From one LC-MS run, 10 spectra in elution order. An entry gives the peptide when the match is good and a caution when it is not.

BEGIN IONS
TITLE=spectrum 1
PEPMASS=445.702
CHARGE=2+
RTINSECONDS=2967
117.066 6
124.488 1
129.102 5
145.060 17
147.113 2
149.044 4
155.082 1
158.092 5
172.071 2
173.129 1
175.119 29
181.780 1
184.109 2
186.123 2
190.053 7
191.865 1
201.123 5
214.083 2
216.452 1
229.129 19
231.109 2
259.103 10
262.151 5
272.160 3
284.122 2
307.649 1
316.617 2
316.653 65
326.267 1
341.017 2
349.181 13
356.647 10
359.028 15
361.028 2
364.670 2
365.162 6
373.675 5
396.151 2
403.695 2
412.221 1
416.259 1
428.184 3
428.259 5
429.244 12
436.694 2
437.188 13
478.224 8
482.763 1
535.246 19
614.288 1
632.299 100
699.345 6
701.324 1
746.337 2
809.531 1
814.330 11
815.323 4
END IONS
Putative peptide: SGNPGESSR
Probability: 0.99
Share of listed intensity explained: 70%; Protein match: Target of rapamycin complex subunit LST8 (MLST8, Q9BVC4); Precursor neutral mass: 889.389 Da; Order not fixed by the main ion series: S1-G2
Annotated peaks: {"a2": 117.066, "b2": 145.060, "internal PG": 155.082, "y1-NH3": 158.092, "internal GN": 172.071, "y1": 175.119, "a3": 231.109, "b3": 259.103, "y2": 262.151, "internal PGE": 284.122, "y6-H2O 2+": 307.649, "y6 2+": 316.653, "y3": 349.181, "y7-H2O 2+": 364.670, "y7-NH3 2+": 365.162, "y7 2+": 373.675, "b5-NH3": 396.151, "prec-H2O 2+": 436.694, "prec-NH3 2+": 437.188, "y4": 478.224, "y5": 535.246, "y6-H2O": 614.288, "y6": 632.299, "y7": 746.337}

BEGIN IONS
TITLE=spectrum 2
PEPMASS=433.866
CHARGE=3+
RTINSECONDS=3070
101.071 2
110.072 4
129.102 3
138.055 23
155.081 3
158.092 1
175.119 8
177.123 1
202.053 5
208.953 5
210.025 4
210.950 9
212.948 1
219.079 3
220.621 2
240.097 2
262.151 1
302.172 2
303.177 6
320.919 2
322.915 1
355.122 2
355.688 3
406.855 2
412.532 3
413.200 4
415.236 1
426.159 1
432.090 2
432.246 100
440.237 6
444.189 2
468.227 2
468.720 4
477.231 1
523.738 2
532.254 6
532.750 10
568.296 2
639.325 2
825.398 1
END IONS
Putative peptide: AM(ox)QQDAAQHGAR
Probability: 0.99
Share of listed intensity explained: 30%; Protein match: Myosin light chain kinase 3 (MYLK3, Q32MK0); Precursor neutral mass: 1298.576 Da; Order not fixed by the main ion series: A1-M2, G10-A11
Annotated peaks: {"Q immonium": 101.071, "H immonium": 110.072, "b2-CH4SO": 155.081, "y1-NH3": 158.092, "y1": 175.119, "b2": 219.079, "y4 2+": 220.621, "y3": 303.177, "y7 2+": 355.688, "prec-CH4SO 3+": 412.532, "y8 2+": 413.200, "y4": 440.237, "y9-H2O 2+": 468.227, "y9-NH3 2+": 468.720, "y9 2+": 477.231, "y10-H2O 2+": 532.254, "y10-NH3 2+": 532.750, "y5": 568.296, "y6": 639.325, "y8": 825.398}

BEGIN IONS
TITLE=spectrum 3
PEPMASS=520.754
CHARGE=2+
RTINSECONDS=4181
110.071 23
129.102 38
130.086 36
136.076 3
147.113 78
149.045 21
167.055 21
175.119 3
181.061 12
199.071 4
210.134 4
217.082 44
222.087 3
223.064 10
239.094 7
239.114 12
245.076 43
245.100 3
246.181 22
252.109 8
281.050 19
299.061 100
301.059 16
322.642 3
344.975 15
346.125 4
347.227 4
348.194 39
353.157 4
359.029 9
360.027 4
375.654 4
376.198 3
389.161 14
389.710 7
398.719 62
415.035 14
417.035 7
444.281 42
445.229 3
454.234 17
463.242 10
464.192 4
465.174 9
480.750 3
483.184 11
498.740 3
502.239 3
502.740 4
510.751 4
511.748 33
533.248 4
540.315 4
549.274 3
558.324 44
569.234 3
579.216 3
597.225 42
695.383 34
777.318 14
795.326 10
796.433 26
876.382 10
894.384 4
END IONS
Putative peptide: N(deam)ETHNPTVK
Probability: 0.99
Share of listed intensity explained: 70%; Protein match: Hepatocyte growth factor receptor (MET, P08581); Precursor neutral mass: 1039.493 Da; Order not fixed by the main ion series: none
Annotated peaks: {"H immonium": 110.071, "y1-H2O": 129.102, "y1-NH3": 130.086, "y1": 147.113, "a2": 217.082, "internal TH": 239.114, "b2": 245.076, "y2": 246.181, "internal HN": 252.109, "b3": 346.125, "y3": 347.227, "y6 2+": 348.194, "internal THN": 353.157, "b7-H2O 2+": 389.161, "y7-H2O 2+": 389.710, "y7 2+": 398.719, "y4": 444.281, "y8-H2O 2+": 454.234, "y8 2+": 463.242, "b4-H2O": 465.174, "b4": 483.184, "prec-H2O 2+": 511.748, "y5-H2O": 540.315, "y5": 558.324, "a5": 569.234, "b5-H2O": 579.216, "b5": 597.225, "y6": 695.383, "b7-H2O": 777.318, "b7": 795.326, "y7": 796.433, "b8-H2O": 876.382}

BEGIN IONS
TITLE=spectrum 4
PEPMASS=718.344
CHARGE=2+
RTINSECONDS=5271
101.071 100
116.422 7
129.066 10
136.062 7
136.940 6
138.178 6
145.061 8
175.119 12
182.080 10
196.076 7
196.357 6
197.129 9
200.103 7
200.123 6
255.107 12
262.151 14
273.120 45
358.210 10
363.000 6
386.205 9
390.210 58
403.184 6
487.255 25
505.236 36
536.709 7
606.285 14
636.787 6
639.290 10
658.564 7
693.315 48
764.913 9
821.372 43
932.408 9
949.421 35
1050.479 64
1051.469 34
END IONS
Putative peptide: GSQITQQSTN(deam)QSR
Probability: 0.90
Alternative assignments: GSQITQQSTNQ(deam)SR - 0.10
Share of listed intensity explained: 72%; Protein match: Cyclin-dependent kinase 9 (CDK9, P50750); Precursor neutral mass: 1434.673 Da; Order not fixed by the main ion series: G1-S2
Annotated peaks, taking the likeliest candidate: {"Q immonium": 101.071, "b2": 145.061, "y1": 175.119, "b3-H2O": 255.107, "y2": 262.151, "b3": 273.120, "a4": 358.210, "b4": 386.205, "y3": 390.210, "b5": 487.255, "y4": 505.236, "y5": 606.285, "y6": 693.315, "y7": 821.372, "y8-NH3": 932.408, "y9": 1050.479}

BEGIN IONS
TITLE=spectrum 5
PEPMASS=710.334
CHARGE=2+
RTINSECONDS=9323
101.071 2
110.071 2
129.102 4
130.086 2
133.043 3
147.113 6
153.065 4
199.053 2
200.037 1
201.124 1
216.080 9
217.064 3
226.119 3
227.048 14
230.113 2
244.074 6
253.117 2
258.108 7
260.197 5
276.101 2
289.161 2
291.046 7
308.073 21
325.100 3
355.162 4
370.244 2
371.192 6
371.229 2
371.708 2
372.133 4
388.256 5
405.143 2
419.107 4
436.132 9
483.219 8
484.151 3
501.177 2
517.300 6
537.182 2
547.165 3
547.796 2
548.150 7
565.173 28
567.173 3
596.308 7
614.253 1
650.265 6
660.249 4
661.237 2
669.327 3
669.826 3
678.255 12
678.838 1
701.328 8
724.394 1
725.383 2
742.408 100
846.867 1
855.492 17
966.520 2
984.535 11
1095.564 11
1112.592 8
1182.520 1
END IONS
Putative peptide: C(cam)M(ox)QEIPQEQIK
Probability: 0.99
Share of listed intensity explained: 82%; Protein match: Mixed lineage kinase domain-like protein (MLKL, Q8NB16); Precursor neutral mass: 1418.653 Da; Order not fixed by the main ion series: C1-M2, P6-Q7
Annotated peaks: {"Q immonium": 101.071, "y1-H2O": 129.102, "y1-NH3": 130.086, "a1": 133.043, "y1": 147.113, "internal PQ": 226.119, "internal QE-CO": 230.113, "b2-CH4SO": 244.074, "internal QE": 258.108, "y2": 260.197, "internal M(ox)Q": 276.101, "b2": 308.073, "internal PQE": 355.162, "y3-H2O": 370.244, "internal QEI": 371.192, "y3-NH3": 371.229, "y6 2+": 371.708, "b3-CH4SO": 372.133, "y3": 388.256, "internal M(ox)QE": 405.143, "b3-NH3": 419.107, "b3": 436.132, "internal PQEQ": 483.219, "b4-CH4SO": 501.177, "y4": 517.300, "a4": 537.182, "b4-H2O": 547.165, "y9-H2O 2+": 547.796, "b4-NH3": 548.150, "b4": 565.173, "a5": 650.265, "b5-H2O": 660.249, "b5-NH3": 661.237, "b5": 678.255, "prec-H2O 2+": 701.328, "y6-H2O": 724.394, "y6-NH3": 725.383, "y6": 742.408, "y7": 855.492, "y8-H2O": 966.520, "y8": 984.535, "y9-NH3": 1095.564, "y9": 1112.592}

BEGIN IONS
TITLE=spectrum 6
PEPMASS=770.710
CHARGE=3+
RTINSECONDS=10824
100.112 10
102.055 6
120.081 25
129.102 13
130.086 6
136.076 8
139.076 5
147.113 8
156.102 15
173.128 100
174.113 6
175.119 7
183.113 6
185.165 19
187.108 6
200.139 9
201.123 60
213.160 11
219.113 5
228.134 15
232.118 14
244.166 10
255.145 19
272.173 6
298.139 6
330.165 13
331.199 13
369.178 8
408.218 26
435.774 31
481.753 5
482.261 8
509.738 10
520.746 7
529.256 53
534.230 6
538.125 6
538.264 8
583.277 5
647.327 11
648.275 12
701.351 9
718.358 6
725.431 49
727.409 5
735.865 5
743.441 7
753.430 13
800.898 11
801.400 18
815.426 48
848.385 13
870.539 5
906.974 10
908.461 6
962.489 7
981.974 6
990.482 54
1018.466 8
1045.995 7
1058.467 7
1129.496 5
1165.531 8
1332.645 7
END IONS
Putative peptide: SLEPAENVHGAGGGAFPASQTPSK as its M+1 isotope
Probability: 0.90
Share of listed intensity explained: 47%; Protein match: Proto-oncogene tyrosine-protein kinase Src (SRC, P12931); Precursor neutral mass: 2309.108 Da (M+1 peak); Order not fixed by the main ion series: S1-L2, P4-H9, G10-A15, P17-A18, S19-T21, P22-S23
Annotated peaks: {"E immonium": 102.055, "F immonium": 120.081, "y1-H2O": 129.102, "y1-NH3": 130.086, "y1": 147.113, "a2": 173.128, "b2-H2O": 183.113, "b2": 201.123, "internal AF": 219.113, "internal EPA": 298.139, "b3": 330.165, "y3": 331.199, "y8 2+": 408.218, "y9 2+": 481.753, "y6": 647.327, "y7-NH3": 701.351, "y8": 815.426, "y9": 962.489, "y21-NH3 2+": 981.974, "y21 2+": 990.482, "y22-H2O 2+": 1045.995, "y15": 1332.645}

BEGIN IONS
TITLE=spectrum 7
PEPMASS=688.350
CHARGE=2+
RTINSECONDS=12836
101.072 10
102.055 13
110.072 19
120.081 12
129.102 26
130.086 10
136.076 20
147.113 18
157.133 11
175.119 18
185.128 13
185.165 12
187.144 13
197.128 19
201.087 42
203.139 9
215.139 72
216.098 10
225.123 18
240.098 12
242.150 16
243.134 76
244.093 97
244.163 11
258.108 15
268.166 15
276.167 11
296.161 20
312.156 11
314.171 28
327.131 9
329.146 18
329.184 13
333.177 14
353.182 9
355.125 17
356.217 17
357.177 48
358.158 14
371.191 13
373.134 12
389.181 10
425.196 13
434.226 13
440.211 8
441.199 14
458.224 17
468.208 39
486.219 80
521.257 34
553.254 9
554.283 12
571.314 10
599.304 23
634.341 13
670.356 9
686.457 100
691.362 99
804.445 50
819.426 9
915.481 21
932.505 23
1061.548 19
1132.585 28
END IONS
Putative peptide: ELAEQLGLSTGEK as its M+1 isotope
Probability: 0.90
Share of listed intensity explained: 43%; Protein match: Eukaryotic translation initiation factor 3 subunit G (EIF3G, O75821); Precursor neutral mass: 1374.685 Da (M+1 peak); Order not fixed by the main ion series: E1-L2, G11-E12
Annotated peaks: {"Q immonium": 101.072, "a1": 102.055, "y1-H2O": 129.102, "y1-NH3": 130.086, "y1": 147.113, "a2": 215.139, "b2-H2O": 225.123, "b2": 243.134, "b3-H2O": 296.161, "b3": 314.171, "internal AEQ": 329.146, "y3": 333.177, "internal EQL-H2O": 353.182, "internal EQL": 371.191, "y4": 434.226, "y5": 521.257, "y6": 634.341, "y7": 691.362, "y8": 804.445, "y9-NH3": 915.481, "y9": 932.505, "y10": 1061.548, "y11": 1132.585}

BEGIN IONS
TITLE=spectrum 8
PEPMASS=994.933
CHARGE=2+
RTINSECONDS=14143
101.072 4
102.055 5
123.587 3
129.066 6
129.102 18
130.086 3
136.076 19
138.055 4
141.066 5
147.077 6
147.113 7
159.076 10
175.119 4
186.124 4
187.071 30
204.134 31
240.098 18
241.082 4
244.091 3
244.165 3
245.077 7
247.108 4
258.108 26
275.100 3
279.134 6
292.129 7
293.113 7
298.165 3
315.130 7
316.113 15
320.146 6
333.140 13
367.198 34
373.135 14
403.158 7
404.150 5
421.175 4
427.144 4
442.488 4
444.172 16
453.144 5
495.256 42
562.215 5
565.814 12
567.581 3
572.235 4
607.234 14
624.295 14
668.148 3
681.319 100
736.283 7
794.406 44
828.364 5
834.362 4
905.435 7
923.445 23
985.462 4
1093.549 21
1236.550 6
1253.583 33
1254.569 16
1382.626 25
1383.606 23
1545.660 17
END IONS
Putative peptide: ADQ(deam)QYEC(cam)VAEIGEGAYGK
Probability: 0.60
Alternative assignments: ADQQ(deam)YEC(cam)VAEIGEGAYGK - 0.35
Protein match: Cyclin-dependent kinase 6 (CDK6, Q00534); Precursor neutral mass: 1987.851 Da
Annotated peaks, taking the likeliest candidate: {"Q immonium": 101.072, "E immonium": 102.055, "internal GA": 129.066, "y1-H2O": 129.102, "y1-NH3": 130.086, "Y immonium": 136.076, "y1": 147.113, "a2": 159.076, "y2-H2O": 186.124, "b2": 187.071, "y2": 204.134, "internal GEG": 244.091, "internal DQ(deam)": 245.077, "internal Q(deam)Q": 258.108, "internal YE-H2O": 275.100, "internal QY": 292.129, "internal YE": 293.113, "internal GEGA": 315.130, "b3": 316.113, "y3": 367.198, "internal DQ(deam)Q": 373.135, "b4-NH3": 427.144, "b4": 444.172, "internal YEC(cam)": 453.144, "y5": 495.256, "b5": 607.234, "y6": 624.295, "y7": 681.319, "b6": 736.283, "y8": 794.406, "y15-H2O 2+": 828.364, "y9-H2O": 905.435, "y9": 923.445, "y11": 1093.549, "y12-NH3": 1236.550, "y12": 1253.583, "y13": 1382.626}

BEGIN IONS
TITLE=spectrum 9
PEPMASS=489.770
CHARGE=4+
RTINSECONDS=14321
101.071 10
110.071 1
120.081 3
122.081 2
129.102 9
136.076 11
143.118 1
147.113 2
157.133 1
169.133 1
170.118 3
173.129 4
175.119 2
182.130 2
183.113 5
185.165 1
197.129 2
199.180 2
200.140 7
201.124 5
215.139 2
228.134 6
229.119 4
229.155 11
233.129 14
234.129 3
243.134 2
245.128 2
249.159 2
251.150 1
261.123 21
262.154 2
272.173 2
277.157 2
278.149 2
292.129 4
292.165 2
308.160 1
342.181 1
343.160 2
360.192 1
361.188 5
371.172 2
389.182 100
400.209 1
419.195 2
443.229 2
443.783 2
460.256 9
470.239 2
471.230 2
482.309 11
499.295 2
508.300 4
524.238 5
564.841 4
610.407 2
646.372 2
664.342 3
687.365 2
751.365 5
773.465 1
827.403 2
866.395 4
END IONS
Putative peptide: VLHGEQYLELYKPLPR as its M+1 isotope
Probability: 0.50
Alternative assignments: VLHGEQ(deam)YLELYKPLPR - 0.35
Protein match: Peroxisomal multifunctional enzyme type 2 (HSD17B4, P51659); Precursor neutral mass: 1955.051 Da (M+1 peak)
Annotated peaks, taking the likeliest candidate: {"Q immonium": 101.071, "H immonium": 110.071, "Y immonium": 136.076, "y1": 175.119, "a2": 185.165, "y2": 272.173, "y7 2+": 443.783, "y4": 482.309, "y8-H2O 2+": 499.295, "y8 2+": 508.300, "y9 2+": 564.841, "y5": 610.407, "y10 2+": 646.372, "b6": 664.342, "y6": 773.465, "b7": 827.403}

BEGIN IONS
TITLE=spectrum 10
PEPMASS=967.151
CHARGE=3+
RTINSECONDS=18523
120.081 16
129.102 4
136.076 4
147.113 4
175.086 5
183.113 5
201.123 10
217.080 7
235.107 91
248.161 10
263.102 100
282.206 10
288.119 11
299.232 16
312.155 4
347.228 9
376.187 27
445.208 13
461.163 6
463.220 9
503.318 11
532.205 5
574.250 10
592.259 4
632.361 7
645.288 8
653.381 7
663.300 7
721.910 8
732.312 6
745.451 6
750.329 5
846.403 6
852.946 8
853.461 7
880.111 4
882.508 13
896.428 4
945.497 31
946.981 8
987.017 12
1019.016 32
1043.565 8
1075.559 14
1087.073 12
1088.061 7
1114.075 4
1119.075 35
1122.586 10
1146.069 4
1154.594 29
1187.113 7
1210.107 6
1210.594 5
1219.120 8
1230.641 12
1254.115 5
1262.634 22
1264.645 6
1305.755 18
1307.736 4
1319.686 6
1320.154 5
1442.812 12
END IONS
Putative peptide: DFLSEASIM(ox)GQFDHPNVIHLEGVVTK
Probability: 0.99
Share of listed intensity explained: 84%; Protein match: Ephrin type-B receptor 2 (EPHB2, P29323); Precursor neutral mass: 2898.431 Da; Order not fixed by the main ion series: D1-F2, G10-D13, P15-I18, G22-V23
Annotated peaks: {"F immonium": 120.081, "y1-H2O": 129.102, "y1": 147.113, "internal LS-H2O": 183.113, "internal LS": 201.123, "internal SE": 217.080, "a2": 235.107, "y2": 248.161, "b2": 263.102, "internal SEA": 288.119, "y3": 347.228, "b3": 376.187, "b4-H2O": 445.208, "b4": 463.220, "y5": 503.318, "b5-H2O": 574.250, "b5": 592.259, "y6": 632.361, "b6-H2O": 645.288, "y12 2+": 653.381, "b6": 663.300, "y13 2+": 721.910, "b7-H2O": 732.312, "y7": 745.451, "b7": 750.329, "y8": 882.508, "y17 2+": 945.497, "y18-CH4SO 2+": 987.017, "y18 2+": 1019.016, "y19-CH4SO 2+": 1043.565, "y19 2+": 1075.559, "y20-CH4SO 2+": 1087.073, "y20 2+": 1119.075, "y21-CH4SO 2+": 1122.586, "y21-NH3 2+": 1146.069, "y21 2+": 1154.594, "y22-CH4SO 2+": 1187.113, "y22-H2O 2+": 1210.107, "y22-NH3 2+": 1210.594, "y22 2+": 1219.120, "y23-NH3 2+": 1254.115, "y23 2+": 1262.634, "y12": 1305.755, "y13": 1442.812}

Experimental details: This sample is of Homo sapiens origin. Sample conditions: extract: multidrug inhibitor bead kinase enrichment; method: 2 m monolithic silica-C18 column, Q Exactive. Digestion: trypsin. Fragmentation type: HCD.